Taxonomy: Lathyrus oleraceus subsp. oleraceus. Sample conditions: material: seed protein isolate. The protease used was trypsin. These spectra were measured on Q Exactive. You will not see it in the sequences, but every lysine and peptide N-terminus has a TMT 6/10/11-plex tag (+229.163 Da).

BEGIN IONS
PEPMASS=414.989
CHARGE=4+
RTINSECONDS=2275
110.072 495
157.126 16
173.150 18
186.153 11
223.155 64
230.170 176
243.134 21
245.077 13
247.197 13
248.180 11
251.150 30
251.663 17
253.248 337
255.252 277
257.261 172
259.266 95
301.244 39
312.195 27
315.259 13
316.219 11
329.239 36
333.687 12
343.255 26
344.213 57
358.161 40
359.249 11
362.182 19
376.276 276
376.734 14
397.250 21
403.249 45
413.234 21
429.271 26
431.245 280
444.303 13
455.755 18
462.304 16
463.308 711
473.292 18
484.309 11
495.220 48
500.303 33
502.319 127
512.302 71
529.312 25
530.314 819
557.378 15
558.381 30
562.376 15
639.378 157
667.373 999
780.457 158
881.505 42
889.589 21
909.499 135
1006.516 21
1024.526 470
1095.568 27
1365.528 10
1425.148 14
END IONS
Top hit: NSVHLEDAVSK
ID confidence: 99%
PTMs: only the fixed ones
Chemical formula: C66[13C]8H123N17[15N]2O23
Intensity explained: 79%
Bonds covered: 10 of 10
Species: Pisum sativum
Peaks accounted for: 110.072 Imm-H, 223.155 y2-H2O 2+, 230.170 intact tag, 243.134 LE internal, 245.077 ED internal, 251.150 HL internal, 316.219 a1, 344.213 b1, 358.161 LED internal, 359.249 y1-NH3, 376.276 y1, 403.249 a2, 413.234 b2-H2O, 431.245 b2, 463.308 y2, 495.220 HLED internal, 502.319 a3, 512.302 b3-H2O, 530.314 b3, 562.376 y3, 639.378 a4, 667.373 b4, 780.457 b5, 881.505 a6, 909.499 b6, 1006.516 b7-H2O, 1024.526 b7, 1095.568 b8